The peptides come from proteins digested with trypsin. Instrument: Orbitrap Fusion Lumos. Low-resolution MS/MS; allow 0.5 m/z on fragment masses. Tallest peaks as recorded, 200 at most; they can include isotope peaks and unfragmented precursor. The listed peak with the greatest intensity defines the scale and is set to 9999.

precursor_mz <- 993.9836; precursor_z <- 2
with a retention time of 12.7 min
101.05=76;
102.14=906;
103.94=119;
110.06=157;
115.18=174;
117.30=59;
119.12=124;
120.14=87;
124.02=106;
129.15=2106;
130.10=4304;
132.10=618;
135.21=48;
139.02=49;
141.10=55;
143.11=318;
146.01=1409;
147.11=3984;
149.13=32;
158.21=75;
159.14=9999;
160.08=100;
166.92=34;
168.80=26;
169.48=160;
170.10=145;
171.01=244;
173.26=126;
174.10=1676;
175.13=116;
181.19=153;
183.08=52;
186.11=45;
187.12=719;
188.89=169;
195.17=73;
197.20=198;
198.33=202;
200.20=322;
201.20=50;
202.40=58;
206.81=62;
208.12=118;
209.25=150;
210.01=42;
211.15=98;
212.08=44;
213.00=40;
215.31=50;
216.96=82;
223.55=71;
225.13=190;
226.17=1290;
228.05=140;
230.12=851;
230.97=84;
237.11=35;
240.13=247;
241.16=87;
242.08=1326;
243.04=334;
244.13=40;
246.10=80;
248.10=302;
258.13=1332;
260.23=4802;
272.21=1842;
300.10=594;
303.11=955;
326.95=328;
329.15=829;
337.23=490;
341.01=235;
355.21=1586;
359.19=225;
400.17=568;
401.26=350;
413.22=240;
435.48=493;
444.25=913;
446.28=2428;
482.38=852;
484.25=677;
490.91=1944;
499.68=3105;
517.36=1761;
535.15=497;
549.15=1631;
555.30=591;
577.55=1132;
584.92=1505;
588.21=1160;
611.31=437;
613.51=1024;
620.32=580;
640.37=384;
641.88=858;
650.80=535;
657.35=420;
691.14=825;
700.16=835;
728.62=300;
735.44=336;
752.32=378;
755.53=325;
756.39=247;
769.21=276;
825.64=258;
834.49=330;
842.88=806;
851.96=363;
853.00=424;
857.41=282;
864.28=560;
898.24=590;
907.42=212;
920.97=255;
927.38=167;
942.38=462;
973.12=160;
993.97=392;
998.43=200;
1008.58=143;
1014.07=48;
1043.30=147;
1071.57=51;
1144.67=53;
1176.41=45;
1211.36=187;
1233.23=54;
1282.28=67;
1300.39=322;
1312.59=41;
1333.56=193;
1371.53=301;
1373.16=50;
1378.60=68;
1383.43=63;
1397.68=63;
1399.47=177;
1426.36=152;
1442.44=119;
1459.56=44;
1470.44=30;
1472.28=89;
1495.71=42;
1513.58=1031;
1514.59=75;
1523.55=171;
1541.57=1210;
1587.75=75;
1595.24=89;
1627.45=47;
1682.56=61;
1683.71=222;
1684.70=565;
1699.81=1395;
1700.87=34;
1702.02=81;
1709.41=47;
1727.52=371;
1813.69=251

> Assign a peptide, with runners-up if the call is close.
(+42.01)-MEPQEERETQVAAWLK
Confidence: 99%

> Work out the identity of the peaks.
147.11 (y1+); 260.23 (y2+); 446.28 (y3+); 517.36 (y4+); 588.21 (y5+); 842.88 (y14++); 907.42 (y15++); 174.10 (b1+); 303.11 (b2+); 400.17 (b3+); 657.35 (b5+); 942.38 (b7+); 650.80 (b10++); 1541.57 (b13+); 920.97 (b15++); 129.15 (y1-H2O+); 130.10 (y1-NH3+); 640.37 (b5-NH3+); 769.21 (b6-NH3+); 641.88 (b10-H2O++); 146.01 (a1+); 1371.53 (a11+); 1699.81 (a14+); 159.14 (imm W)

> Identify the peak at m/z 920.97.
The m/z 920.97 peak is b15++, meaning the first 15 residues (MEPQEERETQVAAWL), charge 2+.